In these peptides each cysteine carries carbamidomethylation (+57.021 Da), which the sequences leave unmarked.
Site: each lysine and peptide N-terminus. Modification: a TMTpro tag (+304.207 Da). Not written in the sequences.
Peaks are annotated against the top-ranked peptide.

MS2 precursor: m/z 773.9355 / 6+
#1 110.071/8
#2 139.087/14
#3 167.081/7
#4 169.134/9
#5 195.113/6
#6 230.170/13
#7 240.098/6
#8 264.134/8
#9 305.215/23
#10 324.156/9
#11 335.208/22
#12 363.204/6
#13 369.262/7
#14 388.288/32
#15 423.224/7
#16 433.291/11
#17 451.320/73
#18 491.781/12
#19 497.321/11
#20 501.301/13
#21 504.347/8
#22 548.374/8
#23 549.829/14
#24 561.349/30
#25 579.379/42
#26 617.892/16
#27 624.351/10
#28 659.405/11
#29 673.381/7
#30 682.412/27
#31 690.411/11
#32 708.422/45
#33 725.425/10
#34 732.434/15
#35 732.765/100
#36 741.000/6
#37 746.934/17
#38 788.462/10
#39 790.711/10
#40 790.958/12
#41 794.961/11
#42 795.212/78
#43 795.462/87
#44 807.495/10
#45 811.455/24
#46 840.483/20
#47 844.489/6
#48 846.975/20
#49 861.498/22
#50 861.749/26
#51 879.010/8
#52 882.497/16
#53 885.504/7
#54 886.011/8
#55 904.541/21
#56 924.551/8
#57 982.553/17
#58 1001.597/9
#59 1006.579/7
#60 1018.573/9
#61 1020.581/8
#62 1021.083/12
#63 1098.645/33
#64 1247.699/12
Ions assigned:
451.32,y1
579.38,y2
708.42,y3
807.50,y4
904.54,y5
1001.60,y6
501.30,y6²⁺
1098.65,y7
549.83,y7²⁺
369.26,b1²⁺
433.29,b2²⁺
497.32,b3²⁺
561.35,b4²⁺
617.89,b5²⁺
682.41,b6²⁺
746.93,b7²⁺
811.46,b8²⁺
846.98,b9²⁺
882.50,b10²⁺
732.77,b11³⁺
840.48,b14³⁺
690.41,y3-H2O
195.11,int. PP
324.16,int. PPE
423.22,int. PPVE
504.35,int. AK
659.41,int. PEK
885.50,int. PEPEK
982.55,int. PPEPEK
305.22,tag ion
Proposed sequence: KQQQLEEEAAKPPEPEKPVS[Phospho]PPPVEQK (99%)
Monoisotopic mass: 4637.5788 Da
Mass error: -2.0 ppm
Bond coverage: 19 of 26
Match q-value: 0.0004
From protein: Nuclear receptor corepressor 1 (NCOR1, O75376)
Position in protein: 205-231
Protein's organism: Homo sapiens
Residues whose order the peaks leave open: P12-E14, P15-S20

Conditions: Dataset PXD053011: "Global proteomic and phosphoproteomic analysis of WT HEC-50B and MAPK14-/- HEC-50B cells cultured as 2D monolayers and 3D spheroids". Sample origin: Homo sapiens. Proteins were proteolysed with trypsin. Mass spectrometer: Orbitrap Exploris 480. Fragmentation method: HCD.